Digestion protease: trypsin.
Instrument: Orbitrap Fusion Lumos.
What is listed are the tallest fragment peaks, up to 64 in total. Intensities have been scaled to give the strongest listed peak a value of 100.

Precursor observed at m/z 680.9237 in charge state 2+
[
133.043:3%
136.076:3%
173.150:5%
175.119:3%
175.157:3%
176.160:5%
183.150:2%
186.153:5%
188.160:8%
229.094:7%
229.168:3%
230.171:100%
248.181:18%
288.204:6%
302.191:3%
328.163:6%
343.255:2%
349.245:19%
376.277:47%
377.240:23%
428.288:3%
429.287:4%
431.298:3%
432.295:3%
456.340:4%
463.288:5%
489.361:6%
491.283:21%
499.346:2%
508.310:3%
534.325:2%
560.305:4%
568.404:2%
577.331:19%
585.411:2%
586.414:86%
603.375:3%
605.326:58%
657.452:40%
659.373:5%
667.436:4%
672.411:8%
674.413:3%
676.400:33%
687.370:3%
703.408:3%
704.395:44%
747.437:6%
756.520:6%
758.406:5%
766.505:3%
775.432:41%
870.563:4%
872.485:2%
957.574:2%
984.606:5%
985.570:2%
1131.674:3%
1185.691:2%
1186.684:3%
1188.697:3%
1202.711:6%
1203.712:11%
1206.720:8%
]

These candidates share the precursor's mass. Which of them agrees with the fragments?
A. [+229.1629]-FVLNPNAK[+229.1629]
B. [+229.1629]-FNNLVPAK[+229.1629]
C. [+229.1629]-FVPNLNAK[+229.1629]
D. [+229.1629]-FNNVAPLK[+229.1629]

Option D, [+229.1629]-FNNVAPLK[+229.1629]. Matching the b and y ions to the spectrum gives 4 for A, 8 for B, 4 for C and 14 for D.

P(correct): 99%
Peak assignments: 376.277 [y1]; 489.361 [y2]; 586.414 [y3]; 657.452 [y4]; 756.520 [y5]; 870.563 [y6]; 984.606 [y7]; 377.240 [b1]; 491.283 [b2]; 605.326 [b3]; 704.395 [b4]; 775.432 [b5]; 872.485 [b6]; 985.570 [b7]; 568.404 [y3-H2O]; 687.370 [b4-NH3]; 758.406 [b5-NH3]; 349.245 [a1]; 463.288 [a2]; 577.331 [a3]; 676.400 [a4]; 747.437 [a5]; 957.574 [a7]; 672.411 [precursor-NH3++]; 229.094 [internal NN]; 328.163 [internal NNV]; 230.171 [cleaved tag]